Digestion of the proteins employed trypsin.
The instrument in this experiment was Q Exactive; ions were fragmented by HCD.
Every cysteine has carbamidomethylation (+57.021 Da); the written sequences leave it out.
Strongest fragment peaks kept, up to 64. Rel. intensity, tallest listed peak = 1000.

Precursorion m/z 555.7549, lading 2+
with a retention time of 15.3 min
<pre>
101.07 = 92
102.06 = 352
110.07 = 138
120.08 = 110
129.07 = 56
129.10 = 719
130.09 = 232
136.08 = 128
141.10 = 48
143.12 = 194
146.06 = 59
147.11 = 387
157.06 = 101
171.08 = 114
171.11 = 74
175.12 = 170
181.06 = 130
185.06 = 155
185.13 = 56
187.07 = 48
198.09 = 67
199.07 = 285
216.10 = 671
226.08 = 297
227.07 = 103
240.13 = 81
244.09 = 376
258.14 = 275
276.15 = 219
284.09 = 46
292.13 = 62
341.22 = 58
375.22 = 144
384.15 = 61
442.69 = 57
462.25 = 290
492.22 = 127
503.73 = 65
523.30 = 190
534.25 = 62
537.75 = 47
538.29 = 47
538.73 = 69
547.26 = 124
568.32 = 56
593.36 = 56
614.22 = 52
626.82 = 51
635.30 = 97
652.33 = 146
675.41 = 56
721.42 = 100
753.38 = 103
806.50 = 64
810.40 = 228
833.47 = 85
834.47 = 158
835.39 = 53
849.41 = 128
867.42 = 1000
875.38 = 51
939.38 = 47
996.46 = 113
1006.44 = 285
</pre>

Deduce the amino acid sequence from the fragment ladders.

Since the precursor at m/z 555.7549 has charge 2+, its neutral mass is 1109.495 Da.

The y series goes from the C-terminus, and its starting value is water plus a proton (19.018):
y1 147.11: +128.09 = K
y2 276.15: +129.04 = E
y3 375.22: +99.07 = V
y4 462.25: +87.03 = S
y5 652.33: +190.08 = W(+3.99)
y6 753.38: +101.05 = T
y7 810.40: +57.02 = G
y8 867.42: +57.02 = G
y9 996.46: +129.04 = E
From the end of the y ladder to the whole peptide (MH+): 114.04 = N

The peptide in the match is NEGGTW(kyn)SVEK, at 1109.499 Da by calculation.

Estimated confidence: high, 90%
Marked peaks: {"147.11": "y1+", "276.15": "y2+", "375.22": "y3+", "462.25": "y4+", "652.33": "y5+", "753.38": "y6+", "810.40": "y7+", "867.42": "y8+", "996.46": "y9+", "244.09": "b2+", "129.10": "y1-H2O+", "130.09": "y1-NH3+", "258.14": "y2-H2O+", "635.30": "y5-NH3+", "849.41": "y8-H2O+", "226.08": "b2-H2O+", "227.07": "b2-NH3+", "284.09": "b3-NH3+", "216.10": "a2+", "187.07": "int EG", "292.13": "int TW(kyn)", "102.06": "immonium E"}